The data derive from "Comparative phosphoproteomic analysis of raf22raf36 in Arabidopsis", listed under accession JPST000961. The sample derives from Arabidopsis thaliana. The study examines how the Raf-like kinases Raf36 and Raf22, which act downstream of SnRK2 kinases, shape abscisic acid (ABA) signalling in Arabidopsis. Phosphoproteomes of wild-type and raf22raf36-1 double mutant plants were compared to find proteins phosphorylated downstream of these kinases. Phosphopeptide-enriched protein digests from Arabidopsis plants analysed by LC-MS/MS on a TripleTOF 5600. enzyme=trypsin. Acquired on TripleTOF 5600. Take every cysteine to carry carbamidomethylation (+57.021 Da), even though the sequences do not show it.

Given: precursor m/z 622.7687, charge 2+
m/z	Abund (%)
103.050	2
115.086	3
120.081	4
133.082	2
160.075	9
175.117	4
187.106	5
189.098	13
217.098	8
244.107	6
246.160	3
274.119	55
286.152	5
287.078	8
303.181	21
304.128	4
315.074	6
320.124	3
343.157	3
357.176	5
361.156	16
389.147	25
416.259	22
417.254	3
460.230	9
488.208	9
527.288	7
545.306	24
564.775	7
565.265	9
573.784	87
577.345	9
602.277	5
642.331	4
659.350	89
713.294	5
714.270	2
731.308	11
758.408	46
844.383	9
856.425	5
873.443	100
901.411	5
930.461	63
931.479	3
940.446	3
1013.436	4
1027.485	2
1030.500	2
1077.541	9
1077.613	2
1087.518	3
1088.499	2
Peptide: S(+79.97)FGDVNEIGAR, 0.99
Calculated mass: 1243.5234 Da
Precursor error: -0.5 ppm
Intensity explained: 83%
Cleavages seen: 10 of 10
Measured neutral mass: 1243.523 Da
Residues the ladder does not order: none
Fragment assignments: immonium F = 120.081, y_1 = 175.117, b_2-H3PO4 = 217.098, y_2 = 246.160, b_3-H3PO4 = 274.119, y_3-NH3 = 286.152, a_2 = 287.078, y_3 = 303.181, b_2 = 315.074, int. FGD = 320.124, int. NEI = 357.176, b_4-H3PO4 = 389.147, y_4 = 416.259, b_5-H3PO4 = 488.208, y_5-H2O = 527.288, y_5 = 545.306, prec-H3PO4++ = 573.784, y_6-NH3 = 642.331, y_6 = 659.350, b_7-H3PO4 = 731.308, y_7 = 758.408, b_8-H3PO4 = 844.383, y_8-NH3 = 856.425, y_8 = 873.443, b_9-H3PO4 = 901.411, y_9 = 930.461, y_10 = 1077.541